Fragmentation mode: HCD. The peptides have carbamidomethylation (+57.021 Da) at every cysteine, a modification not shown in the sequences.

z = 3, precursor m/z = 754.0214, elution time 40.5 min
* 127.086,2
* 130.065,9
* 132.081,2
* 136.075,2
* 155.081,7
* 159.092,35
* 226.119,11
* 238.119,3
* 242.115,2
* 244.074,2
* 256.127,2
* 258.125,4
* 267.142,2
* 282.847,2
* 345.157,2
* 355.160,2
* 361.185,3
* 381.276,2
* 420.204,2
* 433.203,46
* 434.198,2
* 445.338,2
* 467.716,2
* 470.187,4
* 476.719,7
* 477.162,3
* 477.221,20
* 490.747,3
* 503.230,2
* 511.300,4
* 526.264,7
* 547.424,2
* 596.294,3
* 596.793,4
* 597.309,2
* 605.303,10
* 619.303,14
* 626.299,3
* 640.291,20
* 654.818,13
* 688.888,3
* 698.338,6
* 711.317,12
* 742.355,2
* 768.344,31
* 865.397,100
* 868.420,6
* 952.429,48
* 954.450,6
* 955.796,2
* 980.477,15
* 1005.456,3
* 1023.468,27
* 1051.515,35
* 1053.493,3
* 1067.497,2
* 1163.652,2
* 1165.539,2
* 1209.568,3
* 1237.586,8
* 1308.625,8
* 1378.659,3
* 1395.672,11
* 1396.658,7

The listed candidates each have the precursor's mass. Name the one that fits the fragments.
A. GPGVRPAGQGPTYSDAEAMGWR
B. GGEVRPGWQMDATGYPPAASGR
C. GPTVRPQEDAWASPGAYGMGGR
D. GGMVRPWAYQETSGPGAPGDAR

Candidate C: GPTVRPQEDAWASPGAYGMGGR. Compare the matched b and y ions: 2 for A, 2 for B, 25 for C and 2 for D.

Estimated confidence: confident
Peak labels: 420.204 y4, 477.221 y5, 640.291 y6, 711.317 y7, 768.344 y8, 865.397 y9, 433.203 y9++, 952.429 y10, 476.719 y10++, 1023.468 y11, 1209.568 y12, 1053.493 y20++, 155.081 b2, 256.127 b3, 511.300 b5, 980.477 b9, 490.747 b9++, 1051.515 b10, 526.264 b10++, 1237.586 b11, 619.303 b11++, 1308.625 b12, 654.818 b12++, 1395.672 b13, 698.338 b13++, 467.716 y10-H2O++, 1005.456 y11-H2O, 503.230 y11-H2O++, 238.119 b3-H2O, 1378.659 b13-NH3, 127.086 a2, 226.119 PQ internal, 242.115 SPG internal, 258.125 AW internal, 345.157 WAS internal, 355.160 PQE internal, 470.187 PQED internal, 136.075 Imm-Y, 159.092 Imm-W